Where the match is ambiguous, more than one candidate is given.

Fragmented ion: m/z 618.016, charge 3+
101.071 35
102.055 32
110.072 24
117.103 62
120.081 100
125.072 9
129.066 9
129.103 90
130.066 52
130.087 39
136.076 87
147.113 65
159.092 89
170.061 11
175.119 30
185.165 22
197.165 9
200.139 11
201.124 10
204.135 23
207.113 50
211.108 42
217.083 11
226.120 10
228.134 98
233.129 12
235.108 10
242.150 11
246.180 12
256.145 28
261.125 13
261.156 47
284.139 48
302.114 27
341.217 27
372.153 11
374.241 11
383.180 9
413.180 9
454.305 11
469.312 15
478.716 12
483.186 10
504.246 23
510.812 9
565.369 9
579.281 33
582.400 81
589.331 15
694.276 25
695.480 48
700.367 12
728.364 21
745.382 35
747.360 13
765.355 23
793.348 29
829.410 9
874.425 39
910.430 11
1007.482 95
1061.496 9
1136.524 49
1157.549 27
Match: KIVQILPWEQNEQVK
Match confidence: 0.99
Modified residues: none
Formula: C85H138N22O24
Source protein: Apolipoprotein B-100 (APOB, P04114)
Position in protein: 576-590
Precursor neutral mass: 1851.026 Da
Peak labels: 101.071 [imm Q], 102.055 [imm E], 129.103 [y1-18], 130.087 [y1-17], 147.113 [y1], 159.092 [imm W], 246.180 [y2], 341.217 [IVQ internal], 372.153 [EQN internal], 374.241 [y3], 413.180 [PWE internal], 454.305 [IVQI internal], 469.312 [b4], 565.369 [b5-17], 579.281 [y9^2+], 582.400 [b5], 695.480 [b6], 745.382 [y6], 874.425 [y7], 1157.549 [y9]

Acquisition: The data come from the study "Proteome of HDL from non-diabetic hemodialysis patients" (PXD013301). The sample derives from Homo sapiens. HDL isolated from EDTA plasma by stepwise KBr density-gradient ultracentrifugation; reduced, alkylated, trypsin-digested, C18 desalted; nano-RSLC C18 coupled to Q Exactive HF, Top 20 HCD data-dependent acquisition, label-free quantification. Conditions of this sample: material: HDL from plasma; clinical group: hemodialysis, non-diabetic. Proteolysis: trypsin.